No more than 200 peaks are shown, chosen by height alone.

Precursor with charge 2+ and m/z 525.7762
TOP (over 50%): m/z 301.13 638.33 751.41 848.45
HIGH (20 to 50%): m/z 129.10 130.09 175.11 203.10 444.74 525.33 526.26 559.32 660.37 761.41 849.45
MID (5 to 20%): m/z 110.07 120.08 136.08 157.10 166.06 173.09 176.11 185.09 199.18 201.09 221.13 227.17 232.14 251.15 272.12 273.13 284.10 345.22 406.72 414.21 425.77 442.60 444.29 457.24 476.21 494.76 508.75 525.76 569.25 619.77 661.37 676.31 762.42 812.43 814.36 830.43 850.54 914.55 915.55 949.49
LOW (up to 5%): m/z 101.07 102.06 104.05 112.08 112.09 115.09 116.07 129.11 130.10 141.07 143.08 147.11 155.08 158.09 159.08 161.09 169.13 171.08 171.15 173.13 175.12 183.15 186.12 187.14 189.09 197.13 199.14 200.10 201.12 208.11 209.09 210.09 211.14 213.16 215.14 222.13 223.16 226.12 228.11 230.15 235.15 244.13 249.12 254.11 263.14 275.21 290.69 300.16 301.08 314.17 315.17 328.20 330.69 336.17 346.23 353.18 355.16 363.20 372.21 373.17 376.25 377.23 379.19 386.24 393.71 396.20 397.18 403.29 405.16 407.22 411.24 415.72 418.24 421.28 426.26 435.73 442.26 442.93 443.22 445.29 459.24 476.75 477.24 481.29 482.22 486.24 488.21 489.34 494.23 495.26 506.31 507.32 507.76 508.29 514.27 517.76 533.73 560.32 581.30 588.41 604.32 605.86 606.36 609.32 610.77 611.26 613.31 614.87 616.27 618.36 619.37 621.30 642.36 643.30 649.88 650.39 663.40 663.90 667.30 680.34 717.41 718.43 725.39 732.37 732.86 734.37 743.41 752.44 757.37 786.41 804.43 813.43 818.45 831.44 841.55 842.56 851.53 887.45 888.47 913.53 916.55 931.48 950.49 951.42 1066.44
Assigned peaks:
848.45	y8
660.37	y6
761.41	y7
175.11	a2
849.45	y8 iso1
203.10	b2
559.32	y5
444.29	y4
185.09	b2-H2O
345.22	y3
272.12	b3-H2O
830.43	y8-H2O
949.49	y9
661.37	y6 iso1
176.11	a2 iso1
762.42	y7 iso1
232.14	y2
560.32	y5 iso1
158.09	y1-NH3
373.17	b4-H2O
445.29	y4 iso1
330.69	y6++
415.72	y8-H2O++
112.09	immonium R-NH3
831.44	y8-H2O iso1
950.49	y9 iso1
743.41	y7-H2O
372.21	y7-H2O++
129.11	immonium R
328.20	y3-NH3
346.23	y3 iso1
931.48	y9-H2O
Proposed sequence: TTSTTDVLGR
Assignment confidence: high, 99%
Modified residues: none
Molecular formula: C42H75N13O18
Error: +2.4 ppm
Backbone bonds with an ion: 8 of 9
Stretches of unproven order: G9-R10
Probable second peptide in the scan: LLITADHGNAEHMR, 3+, precursor 526.60. Ions: b2 227.17, y3 443.22, y7 814.36, y8 951.42, y9 1066.44

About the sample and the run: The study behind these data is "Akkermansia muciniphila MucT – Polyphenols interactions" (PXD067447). Sample organism: Akkermansia muciniphila ATCC BAA-835. Proteolytic enzyme: trypsin. Instrument = Orbitrap Exploris 480; fragmentation = HCD.